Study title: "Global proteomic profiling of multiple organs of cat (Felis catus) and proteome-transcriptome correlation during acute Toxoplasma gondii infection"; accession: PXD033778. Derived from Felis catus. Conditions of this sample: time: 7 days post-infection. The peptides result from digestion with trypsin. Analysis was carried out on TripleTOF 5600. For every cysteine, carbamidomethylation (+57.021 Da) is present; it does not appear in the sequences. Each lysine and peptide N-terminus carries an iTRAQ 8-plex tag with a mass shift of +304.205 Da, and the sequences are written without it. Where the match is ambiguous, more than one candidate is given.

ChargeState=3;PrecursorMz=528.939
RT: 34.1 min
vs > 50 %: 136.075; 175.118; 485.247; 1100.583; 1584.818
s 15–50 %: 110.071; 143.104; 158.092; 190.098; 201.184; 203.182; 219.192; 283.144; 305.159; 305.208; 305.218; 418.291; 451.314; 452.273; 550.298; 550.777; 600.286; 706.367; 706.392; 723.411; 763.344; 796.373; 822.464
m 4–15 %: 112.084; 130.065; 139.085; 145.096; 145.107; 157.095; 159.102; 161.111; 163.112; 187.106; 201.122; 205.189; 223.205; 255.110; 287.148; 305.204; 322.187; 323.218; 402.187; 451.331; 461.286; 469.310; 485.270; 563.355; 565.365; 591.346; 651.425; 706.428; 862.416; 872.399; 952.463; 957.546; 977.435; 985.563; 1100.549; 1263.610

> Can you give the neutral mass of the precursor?
With 1.00728 as the proton mass, (m/z − 1.00728) × 3 = 1583.795 Da.

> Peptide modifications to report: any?
No, none to report.

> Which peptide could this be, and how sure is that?
FRDVYDYFR
Est. probability: 0.99

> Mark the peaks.
175.118 -> y1, 322.187 -> y2, 485.247 -> y3, 600.286 -> y4, 763.344 -> y5, 862.416 -> y6, 977.435 -> y7, 452.273 -> b1, 723.411 -> b3, 822.464 -> b4, 1100.583 -> b6, 550.777 -> b6++, 1263.610 -> b7, 158.092 -> y1-NH3, 305.159 -> y2-NH3, 591.346 -> b2-NH3, 706.392 -> b3-NH3, 1584.818 -> p, 136.075 -> imm Y

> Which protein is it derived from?
Protein farnesyltransferase/geranylgeranyltransferase type-1 subunit alpha (FNTA, A0ABI7YEF4), residues 98 to 106.

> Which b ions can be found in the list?
b1, b3, b4, b6 and b7.

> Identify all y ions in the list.
y1, y2, y3, y4, y5, y6 and y7.

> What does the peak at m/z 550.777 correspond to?
The annotation at m/z 550.777 is b6++, which stands for the first 6 residues (FRDVYD), charge 2+.